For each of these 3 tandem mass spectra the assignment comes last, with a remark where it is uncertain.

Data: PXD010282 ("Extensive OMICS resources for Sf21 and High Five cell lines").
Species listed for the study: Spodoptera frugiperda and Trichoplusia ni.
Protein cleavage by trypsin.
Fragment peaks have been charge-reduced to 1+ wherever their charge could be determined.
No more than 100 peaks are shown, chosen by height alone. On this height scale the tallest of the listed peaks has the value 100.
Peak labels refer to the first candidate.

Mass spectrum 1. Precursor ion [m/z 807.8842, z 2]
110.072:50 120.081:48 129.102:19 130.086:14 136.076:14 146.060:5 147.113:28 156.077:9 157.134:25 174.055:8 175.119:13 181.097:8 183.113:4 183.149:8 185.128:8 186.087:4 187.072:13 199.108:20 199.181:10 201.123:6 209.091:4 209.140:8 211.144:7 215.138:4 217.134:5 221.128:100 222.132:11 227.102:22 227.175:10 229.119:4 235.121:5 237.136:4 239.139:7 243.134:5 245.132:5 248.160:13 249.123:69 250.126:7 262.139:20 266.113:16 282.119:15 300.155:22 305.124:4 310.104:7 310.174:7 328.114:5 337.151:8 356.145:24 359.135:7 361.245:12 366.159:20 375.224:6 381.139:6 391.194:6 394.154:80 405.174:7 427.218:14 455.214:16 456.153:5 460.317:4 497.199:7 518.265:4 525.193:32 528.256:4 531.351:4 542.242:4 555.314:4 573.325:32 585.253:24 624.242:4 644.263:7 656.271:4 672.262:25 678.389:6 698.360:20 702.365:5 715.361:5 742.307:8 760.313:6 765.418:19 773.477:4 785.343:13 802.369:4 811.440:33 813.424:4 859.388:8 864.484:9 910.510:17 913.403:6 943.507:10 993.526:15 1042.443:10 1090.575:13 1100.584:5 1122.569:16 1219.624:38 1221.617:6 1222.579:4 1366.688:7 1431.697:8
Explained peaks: y1+ +K 147.11, y2+ +D 262.14, y3+ +I 375.22, y5+ +PT 573.33, y6+ +E 702.37, y8+ +LQ 943.51, y9+ +F 1090.58, y10+ +M 1221.62, b3+ +C(pyrocam)LH 394.15, b4+ +M 525.19, b5+ +F 672.26, b6+ +L 785.34, b7+ +Q 913.40, b8+ +E 1042.44, y1-H2O+ 129.10, y1-NH3+ 130.09, y5-H2O+ 555.31, a3+ 366.16, a4+ 497.20, a5+ 644.26, int PTID 427.22, imm H 110.07, imm F 120.08
Peptide call: C(pyrocam)LHMFLQEPTIDK 70%
Measured neutral mass: 1613.754 Da

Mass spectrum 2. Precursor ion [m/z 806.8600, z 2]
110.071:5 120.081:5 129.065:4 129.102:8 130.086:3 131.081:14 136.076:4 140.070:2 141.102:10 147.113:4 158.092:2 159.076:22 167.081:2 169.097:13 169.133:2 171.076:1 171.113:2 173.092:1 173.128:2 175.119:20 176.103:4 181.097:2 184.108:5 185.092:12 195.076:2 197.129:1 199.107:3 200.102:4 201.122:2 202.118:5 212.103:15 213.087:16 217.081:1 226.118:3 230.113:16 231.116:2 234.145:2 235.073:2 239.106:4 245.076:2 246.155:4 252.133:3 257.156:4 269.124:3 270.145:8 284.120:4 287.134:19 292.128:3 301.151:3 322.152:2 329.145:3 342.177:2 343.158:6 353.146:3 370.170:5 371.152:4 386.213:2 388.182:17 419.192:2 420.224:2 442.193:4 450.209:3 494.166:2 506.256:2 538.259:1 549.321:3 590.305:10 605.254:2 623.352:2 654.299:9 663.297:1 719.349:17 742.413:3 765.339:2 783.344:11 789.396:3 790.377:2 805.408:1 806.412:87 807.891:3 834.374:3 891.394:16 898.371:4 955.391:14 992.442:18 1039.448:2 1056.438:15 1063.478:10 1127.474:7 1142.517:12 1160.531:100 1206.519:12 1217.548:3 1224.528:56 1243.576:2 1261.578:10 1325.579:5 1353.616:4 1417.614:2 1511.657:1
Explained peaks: y1+ +R 175.12, y2+ +M(ox) 322.15, y3+ +Q 450.21, y5+ +GF 654.30, y6+ +E 783.34, y7+ +D 898.37, y8+ +G 955.39, y9+ +T 1056.44, y10+ +A 1127.47, y11+ +P 1224.53, y12+ +T 1325.58, y12++ 663.30, b2+ +SA 159.08, b3+ +Q 287.13, b4+ +T 388.18, y1-NH3+ 158.09, y3-CH4SO+ 386.21, y5-CH4SO+ 590.31, y6-CH4SO+ 719.35, y6-H2O+ 765.34, y7-CH4SO+ 834.37, y8-CH4SO+ 891.39, y9-CH4SO+ 992.44, y10-CH4SO+ 1063.48, y11-CH4SO+ 1160.53, y11-H2O+ 1206.52, y12-CH4SO+ 1261.58, b3-H2O+ 269.12, b4-H2O+ 370.17, b4-NH3+ 371.15, b6-H2O+ 538.26, a2+ 131.08, int ATG-H2O 212.10, int ATG 230.11, int TPA-H2O 252.13, int TPA 270.15, int AQT 301.15, int PATGD 442.19, imm F 120.08, int ATG iso1 231.12
Peptide call: SAQTPATGDEGFQM(ox)R via the M+1 peak 99%
Mods: oxidation on M14; Cleavages seen: 12 of 14; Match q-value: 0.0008; Measured neutral mass: 1611.705 Da (M+1 peak)

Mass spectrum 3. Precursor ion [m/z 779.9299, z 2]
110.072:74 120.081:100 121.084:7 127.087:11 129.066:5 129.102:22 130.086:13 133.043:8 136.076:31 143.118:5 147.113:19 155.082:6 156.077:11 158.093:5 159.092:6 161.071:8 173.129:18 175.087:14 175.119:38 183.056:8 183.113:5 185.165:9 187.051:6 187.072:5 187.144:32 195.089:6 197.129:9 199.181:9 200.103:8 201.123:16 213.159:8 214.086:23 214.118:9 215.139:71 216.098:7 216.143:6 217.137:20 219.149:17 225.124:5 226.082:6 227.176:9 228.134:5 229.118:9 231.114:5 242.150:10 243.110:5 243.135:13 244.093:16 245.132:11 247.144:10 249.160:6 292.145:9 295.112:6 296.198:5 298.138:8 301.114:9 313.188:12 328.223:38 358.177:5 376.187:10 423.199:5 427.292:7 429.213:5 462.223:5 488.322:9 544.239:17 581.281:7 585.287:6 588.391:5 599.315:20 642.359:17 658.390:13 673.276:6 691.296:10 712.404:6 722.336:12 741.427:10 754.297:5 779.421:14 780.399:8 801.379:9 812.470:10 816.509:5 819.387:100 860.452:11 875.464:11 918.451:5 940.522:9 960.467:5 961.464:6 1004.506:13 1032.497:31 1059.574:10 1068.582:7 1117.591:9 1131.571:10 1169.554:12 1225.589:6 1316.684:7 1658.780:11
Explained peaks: y1+ +K 147.11, y4+ +ADE 462.22, y6+ +PY 722.34, y7+ +P 819.39, y8+ +V 918.45, y9+ +N 1032.50, y10+ +V 1131.57, b2+ +TL 215.14, b3+ +L 328.22, b4+ +V 427.29, y1-H2O+ 129.10, y1-NH3+ 130.09, y7-H2O+ 801.38, b2-H2O+ 197.13, a2+ 187.14, int VVN 313.19, int PPY 358.18, int PPYA 429.21, int PPYAD 544.24, imm Y 136.08, b2+ iso1 216.14
Peptide call: TLLVVNVPPYADEK via the M+1 peak 99%
Mods: none; Cleavages seen: 9 of 13; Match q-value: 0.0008; Measured neutral mass: 1557.845 Da (M+1 peak)